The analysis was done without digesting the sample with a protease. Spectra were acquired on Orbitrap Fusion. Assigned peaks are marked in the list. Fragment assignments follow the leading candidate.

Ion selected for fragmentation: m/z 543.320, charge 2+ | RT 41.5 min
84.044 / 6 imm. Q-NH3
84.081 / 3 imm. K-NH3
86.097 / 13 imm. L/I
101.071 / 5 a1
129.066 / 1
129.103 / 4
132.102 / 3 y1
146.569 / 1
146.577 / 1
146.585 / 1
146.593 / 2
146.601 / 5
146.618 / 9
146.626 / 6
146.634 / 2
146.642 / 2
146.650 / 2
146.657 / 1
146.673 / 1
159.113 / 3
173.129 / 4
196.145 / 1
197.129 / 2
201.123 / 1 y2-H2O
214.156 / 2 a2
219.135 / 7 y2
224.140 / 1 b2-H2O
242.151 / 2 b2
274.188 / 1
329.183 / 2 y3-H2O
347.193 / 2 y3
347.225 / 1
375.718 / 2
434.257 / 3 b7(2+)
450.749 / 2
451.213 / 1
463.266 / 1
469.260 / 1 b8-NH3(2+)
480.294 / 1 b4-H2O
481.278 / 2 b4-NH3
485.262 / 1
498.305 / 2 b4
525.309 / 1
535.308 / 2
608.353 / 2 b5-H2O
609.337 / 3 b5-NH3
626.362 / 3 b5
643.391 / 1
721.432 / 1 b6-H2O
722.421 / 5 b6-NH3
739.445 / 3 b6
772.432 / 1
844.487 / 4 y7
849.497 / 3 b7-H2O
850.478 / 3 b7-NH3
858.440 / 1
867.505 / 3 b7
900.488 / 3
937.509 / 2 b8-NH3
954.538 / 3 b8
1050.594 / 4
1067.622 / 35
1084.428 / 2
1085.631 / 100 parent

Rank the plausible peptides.
QLKQQIQSI
Confidence in the match: very strong

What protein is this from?
NHP2-like protein 1 (SNU13, P55769), residues 111 to 119.

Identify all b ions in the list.
b2, b4, b5, b6, b7 and b8.

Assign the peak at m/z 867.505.
The signal at m/z 867.505 is annotated b7: the first 7 residues (QLKQQIQ), charge 1+.

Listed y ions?
y1, y2, y3 and y7.